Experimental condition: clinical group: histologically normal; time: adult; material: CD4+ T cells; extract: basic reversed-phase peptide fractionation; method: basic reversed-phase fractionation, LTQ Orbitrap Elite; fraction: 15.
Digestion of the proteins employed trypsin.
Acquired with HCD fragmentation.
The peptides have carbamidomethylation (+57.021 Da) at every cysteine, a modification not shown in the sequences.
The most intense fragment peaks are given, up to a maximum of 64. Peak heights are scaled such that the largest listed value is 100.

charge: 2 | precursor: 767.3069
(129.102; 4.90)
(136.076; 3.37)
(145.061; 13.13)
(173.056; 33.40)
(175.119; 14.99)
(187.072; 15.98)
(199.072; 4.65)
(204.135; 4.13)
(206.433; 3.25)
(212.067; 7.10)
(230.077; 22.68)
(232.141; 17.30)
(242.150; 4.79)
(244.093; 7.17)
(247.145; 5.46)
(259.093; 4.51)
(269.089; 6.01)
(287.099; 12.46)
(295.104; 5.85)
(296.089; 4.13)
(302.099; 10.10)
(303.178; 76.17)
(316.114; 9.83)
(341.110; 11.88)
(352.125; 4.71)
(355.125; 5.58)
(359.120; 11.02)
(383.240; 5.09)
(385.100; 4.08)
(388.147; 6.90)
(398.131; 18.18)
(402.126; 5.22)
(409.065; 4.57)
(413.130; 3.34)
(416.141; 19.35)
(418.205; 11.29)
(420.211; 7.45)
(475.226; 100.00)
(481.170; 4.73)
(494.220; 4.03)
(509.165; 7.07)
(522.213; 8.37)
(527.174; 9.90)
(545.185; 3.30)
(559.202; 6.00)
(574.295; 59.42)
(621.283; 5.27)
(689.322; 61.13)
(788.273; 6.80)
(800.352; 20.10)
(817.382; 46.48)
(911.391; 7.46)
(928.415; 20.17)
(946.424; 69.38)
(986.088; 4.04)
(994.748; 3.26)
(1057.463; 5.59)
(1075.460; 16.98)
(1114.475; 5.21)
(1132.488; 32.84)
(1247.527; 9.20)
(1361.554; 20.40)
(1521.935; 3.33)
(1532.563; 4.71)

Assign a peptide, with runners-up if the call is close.
(+43.01)-EGGDGEEQDVGDAGR - very high, 99%

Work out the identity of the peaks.
a1 at 145.061; b1 at 173.056; y1 at 175.119; int(GE) at 187.072; b2-H2O at 212.067; b2 at 230.077; y2 at 232.141; int(QD) at 244.093; int(EE) at 259.093; b3-H2O at 269.089; b3 at 287.099; int(DGE) at 302.099; y3 at 303.178; int(GEE) at 316.114; int(GDGE) at 359.120; b4 at 402.126; y4 at 418.205; y5 at 475.226; y6 at 574.295; y7 at 689.322; y8-NH3 at 800.352; y8 at 817.382; y9-H2O at 928.415; y9 at 946.424; y10-H2O at 1057.463; y10 at 1075.460; y11-H2O at 1114.475; y11 at 1132.488; y14 at 1361.554

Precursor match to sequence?
The calculated m/z equals 767.3060; accordingly, the error equals +1.1 ppm.